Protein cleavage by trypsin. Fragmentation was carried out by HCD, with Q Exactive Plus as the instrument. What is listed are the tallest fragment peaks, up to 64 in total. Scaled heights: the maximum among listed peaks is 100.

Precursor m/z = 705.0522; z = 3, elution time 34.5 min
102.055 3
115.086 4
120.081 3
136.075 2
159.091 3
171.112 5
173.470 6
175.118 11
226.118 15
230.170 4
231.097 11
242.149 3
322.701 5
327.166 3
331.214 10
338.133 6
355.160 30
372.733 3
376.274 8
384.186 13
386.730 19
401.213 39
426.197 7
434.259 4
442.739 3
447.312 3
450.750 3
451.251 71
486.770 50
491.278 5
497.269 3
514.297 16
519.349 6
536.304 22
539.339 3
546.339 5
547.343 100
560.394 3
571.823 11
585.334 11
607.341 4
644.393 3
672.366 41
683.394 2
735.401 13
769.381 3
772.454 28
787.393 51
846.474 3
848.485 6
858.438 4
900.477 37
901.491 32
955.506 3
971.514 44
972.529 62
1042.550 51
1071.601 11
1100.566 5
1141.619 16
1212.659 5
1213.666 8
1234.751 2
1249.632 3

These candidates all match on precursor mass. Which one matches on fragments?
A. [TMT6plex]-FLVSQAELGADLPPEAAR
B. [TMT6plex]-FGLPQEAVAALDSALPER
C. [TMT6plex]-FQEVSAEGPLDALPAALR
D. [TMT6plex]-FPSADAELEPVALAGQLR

B. The counts of b and y ions that match are 1 for A, 19 for B, 1 for C and 1 for D.

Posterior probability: 0.99
Identified fragments:
ion	m/z
imm. E	102.055
imm. F	120.081
int(GL)	171.112
y1	175.118
int(PQ)	226.118
tag ion	230.170
int(AVA)	242.149
int(PQE)	355.160
y3-NH3	384.186
y3	401.213
int(PQEA)	426.197
b2	434.259
y4-NH3	497.269
y4	514.297
a3	519.349
b3	547.343
y5	585.334
b4	644.393
y6	672.366
y7-H2O	769.381
b5	772.454
y7	787.393
y8	900.477
b6	901.491
b7-NH3	955.506
y9	971.514
b7	972.529
y10	1042.550
b8	1071.601
y11	1141.619
y12	1212.659
b10	1213.666